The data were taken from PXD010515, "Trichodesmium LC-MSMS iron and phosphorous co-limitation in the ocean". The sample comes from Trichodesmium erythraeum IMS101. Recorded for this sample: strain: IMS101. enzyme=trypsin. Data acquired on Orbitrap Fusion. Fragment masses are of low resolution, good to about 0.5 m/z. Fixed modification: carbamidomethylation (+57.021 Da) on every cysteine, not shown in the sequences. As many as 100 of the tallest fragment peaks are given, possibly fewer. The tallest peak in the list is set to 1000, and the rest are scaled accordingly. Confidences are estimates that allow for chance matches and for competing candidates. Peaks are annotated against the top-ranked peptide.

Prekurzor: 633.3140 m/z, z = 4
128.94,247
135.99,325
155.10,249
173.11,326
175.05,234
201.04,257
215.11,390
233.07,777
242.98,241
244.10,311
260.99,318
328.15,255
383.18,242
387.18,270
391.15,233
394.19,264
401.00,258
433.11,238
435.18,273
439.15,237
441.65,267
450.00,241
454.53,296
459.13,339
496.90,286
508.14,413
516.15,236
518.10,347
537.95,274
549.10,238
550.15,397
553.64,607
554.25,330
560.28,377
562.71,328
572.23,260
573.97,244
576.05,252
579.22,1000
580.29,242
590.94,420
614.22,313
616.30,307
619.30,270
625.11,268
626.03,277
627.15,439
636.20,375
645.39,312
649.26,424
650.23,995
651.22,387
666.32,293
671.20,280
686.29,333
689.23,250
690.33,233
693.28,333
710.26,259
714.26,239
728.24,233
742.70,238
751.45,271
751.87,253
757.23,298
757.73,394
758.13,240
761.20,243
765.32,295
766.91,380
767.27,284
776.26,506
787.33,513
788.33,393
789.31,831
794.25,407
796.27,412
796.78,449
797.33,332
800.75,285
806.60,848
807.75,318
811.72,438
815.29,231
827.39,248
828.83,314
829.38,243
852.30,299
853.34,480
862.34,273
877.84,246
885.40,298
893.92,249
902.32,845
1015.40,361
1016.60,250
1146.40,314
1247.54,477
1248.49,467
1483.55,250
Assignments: {"y1 +R": 175.05, "y3++ +LG": 173.11, "y4 +Y": 508.14, "y5 +A": 579.22, "y6 +A": 650.23, "y7 +H": 787.33, "y7++": 394.19, "y8 +D": 902.32, "y9 +L": 1015.40, "y10 +M": 1146.40, "y10++": 573.97, "y11 +T": 1247.54, "y14++ +CHI": 829.38, "y15++ +P": 877.84, "y18+++ +ETR": 714.26, "y20+++ +FE": 806.60, "b2 +IF": 260.99, "b6": 776.26, "b11++": 693.28, "b13++ +ML": 815.29, "b19+++": 767.27, "b2-H2O": 242.98, "a2": 233.07, "imm(Y)": 135.99, "y5 iso1": 580.29, "y6 iso1": 651.22, "y9 iso1": 1016.60, "y11 iso1": 1248.49}
Possible sequences:
  IFEETRPCHITMLDHAAYLGR 99%
PTMs: only the fixed ones; Chemical formula: C111H172N32O32S2; Theoretical neutral mass: 2529.2257 Da; Mass error: +0.5 ppm; Bonds covered: 16 of 20; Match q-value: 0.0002; From protein: DUF4346 domain-containing protein (Tery_0034, Q11AC0); Order taken from the database: E4-R6, C8-I10